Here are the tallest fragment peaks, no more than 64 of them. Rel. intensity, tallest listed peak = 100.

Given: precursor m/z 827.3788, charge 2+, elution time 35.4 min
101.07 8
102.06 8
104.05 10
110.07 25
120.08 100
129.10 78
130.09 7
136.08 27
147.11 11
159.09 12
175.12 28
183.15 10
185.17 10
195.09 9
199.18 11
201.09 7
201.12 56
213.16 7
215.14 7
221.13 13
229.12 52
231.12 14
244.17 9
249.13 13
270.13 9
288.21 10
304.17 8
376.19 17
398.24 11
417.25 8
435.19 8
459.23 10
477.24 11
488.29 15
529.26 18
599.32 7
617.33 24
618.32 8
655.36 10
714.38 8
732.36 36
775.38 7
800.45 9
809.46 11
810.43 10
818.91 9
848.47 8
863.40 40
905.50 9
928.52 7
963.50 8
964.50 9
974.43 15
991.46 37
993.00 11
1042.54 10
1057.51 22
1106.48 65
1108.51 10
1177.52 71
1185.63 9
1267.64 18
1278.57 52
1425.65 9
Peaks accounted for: 175.12 y1 +R; 304.17 y2 +E; 417.25 y3 +L; 488.29 y4 +A; 617.33 y5 +E; 732.36 y6 +D; 863.40 y7 +M; 991.46 y8 +Q; 1106.48 y9 +D; 1177.52 y10 +A; 1278.57 y11 +T; 1425.65 y12 +F; 229.12 b2 +DL; 376.19 b3 +F; 477.24 b4 +T; 599.32 y5-H2O; 974.43 y8-NH3; 459.23 b4-H2O; 201.12 a2; 201.09 internal EA; 221.13 internal FT-CO; 231.12 internal FT-H2O; 249.13 internal FT; 435.19 internal FTAD; 101.07 imm Q; 102.06 imm E; 104.05 imm M; 120.08 imm F
Best hit: DLFTADQMDEALER
Confidence: confident, 99%
Modified residues: none | Calculated monoisotopic mass: 1652.7352 Da | Mass error: +4.7 ppm | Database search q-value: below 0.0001 | Protein's organism: Nitratidesulfovibrio vulgaris | Residues whose order the peaks leave open: D1-L2

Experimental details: The study covers Nitratidesulfovibrio vulgaris str. Hildenborough and Methanococcus maripaludis S2. The sample: material: whole cells; medium: CCMA medium, anaerobic, 37 °C; time: stationary phase. Proteins were cut into peptides with trypsin. Fragment spectra were generated by HCD and measured on Orbitrap Exploris 480.